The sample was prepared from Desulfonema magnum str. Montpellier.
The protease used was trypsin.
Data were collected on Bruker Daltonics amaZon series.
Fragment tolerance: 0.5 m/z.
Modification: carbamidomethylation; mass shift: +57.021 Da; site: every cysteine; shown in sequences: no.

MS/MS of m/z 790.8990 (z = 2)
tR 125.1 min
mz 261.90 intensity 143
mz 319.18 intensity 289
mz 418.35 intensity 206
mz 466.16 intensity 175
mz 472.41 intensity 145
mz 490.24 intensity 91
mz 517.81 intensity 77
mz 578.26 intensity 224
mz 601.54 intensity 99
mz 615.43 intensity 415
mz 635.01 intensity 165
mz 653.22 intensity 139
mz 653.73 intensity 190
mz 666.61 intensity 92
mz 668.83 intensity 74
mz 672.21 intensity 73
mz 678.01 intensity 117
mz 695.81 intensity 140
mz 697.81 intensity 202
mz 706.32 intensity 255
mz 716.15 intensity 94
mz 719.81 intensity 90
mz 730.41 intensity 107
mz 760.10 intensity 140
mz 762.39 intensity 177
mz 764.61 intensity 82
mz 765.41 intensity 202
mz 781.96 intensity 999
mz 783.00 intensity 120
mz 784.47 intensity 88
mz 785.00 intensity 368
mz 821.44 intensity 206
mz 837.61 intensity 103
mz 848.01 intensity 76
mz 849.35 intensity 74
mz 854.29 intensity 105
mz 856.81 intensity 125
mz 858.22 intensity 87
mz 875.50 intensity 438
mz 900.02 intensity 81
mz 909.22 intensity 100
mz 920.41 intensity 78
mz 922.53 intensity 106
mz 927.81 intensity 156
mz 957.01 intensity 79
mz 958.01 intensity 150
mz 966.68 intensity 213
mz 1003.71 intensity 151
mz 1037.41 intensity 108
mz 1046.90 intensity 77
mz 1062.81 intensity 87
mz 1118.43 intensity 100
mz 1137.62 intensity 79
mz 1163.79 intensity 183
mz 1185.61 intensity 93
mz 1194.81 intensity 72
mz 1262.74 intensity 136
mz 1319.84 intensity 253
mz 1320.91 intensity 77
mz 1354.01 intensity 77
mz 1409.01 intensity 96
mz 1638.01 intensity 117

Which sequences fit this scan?
DLESAVFIQCVGSR - firm, 99%

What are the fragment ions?
y3 (319.18); y4 (418.35); y5 (578.26); y6 (706.32); y8 (966.68); b6 (615.43); b7 (762.39); b8 (875.50); b9 (1003.71); b10 (1163.79); b11 (1262.74); b12 (1319.84); precursor-H2O++ (781.96); b12 M+1 (1320.91)